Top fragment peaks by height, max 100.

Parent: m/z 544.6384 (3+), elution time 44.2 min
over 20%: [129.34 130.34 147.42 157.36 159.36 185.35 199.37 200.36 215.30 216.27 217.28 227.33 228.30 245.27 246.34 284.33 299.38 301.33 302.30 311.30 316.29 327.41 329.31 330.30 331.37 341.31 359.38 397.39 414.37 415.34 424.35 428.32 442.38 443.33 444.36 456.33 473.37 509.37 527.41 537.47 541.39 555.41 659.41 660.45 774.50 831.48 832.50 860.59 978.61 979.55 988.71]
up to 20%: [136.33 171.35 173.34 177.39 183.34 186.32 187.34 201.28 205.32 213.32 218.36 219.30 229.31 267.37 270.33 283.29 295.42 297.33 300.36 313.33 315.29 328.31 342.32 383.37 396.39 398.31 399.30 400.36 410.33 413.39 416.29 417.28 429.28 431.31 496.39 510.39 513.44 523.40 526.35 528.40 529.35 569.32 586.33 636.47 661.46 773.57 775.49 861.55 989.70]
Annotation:
- 199.37: a2
- 227.33: b2
- 228.30: y2-18
- 246.34: y2
- 341.31: y3-18
- 359.38: y3
- 424.35: b5-18
- 442.38: b5
- 443.33: b5 13C
- 456.33: y4-17
- 473.37: y4
- 527.41: y5-17 or a6
- 537.47: b6-18
- 555.41: b6
- 636.47: b7-18
- 659.41: y6
- 774.50: y7
- 775.49: y7 13C
- 831.48: y8
- 832.50: y8 13C
- 978.61: y9
- 979.55: y9 13C
Best candidate: ILTGGIVFGDDANLVK
Est. probability: 0.99
PTMs: none | Formula: C74H122N18O23 | Precursor mass error: +0.2 ppm | Explained intensity: 32% | Backbone bonds with an ion: 10 of 15 | Protein: Heat shock protein 60A (409384, A0A7M7R753) | Location: 313-328 | Species: Apis mellifera | Measured neutral mass: 1630.893 Da | Order taken from the database: T3-G5, D11-A12, V15-K16

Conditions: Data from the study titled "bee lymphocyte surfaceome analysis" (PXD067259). In terms of species, the sample is from Apis mellifera. Protein cleavage by trypsin. Acquired on Orbitrap Exploris 240 with HCD. Fragment tolerance: 0.5 m/z.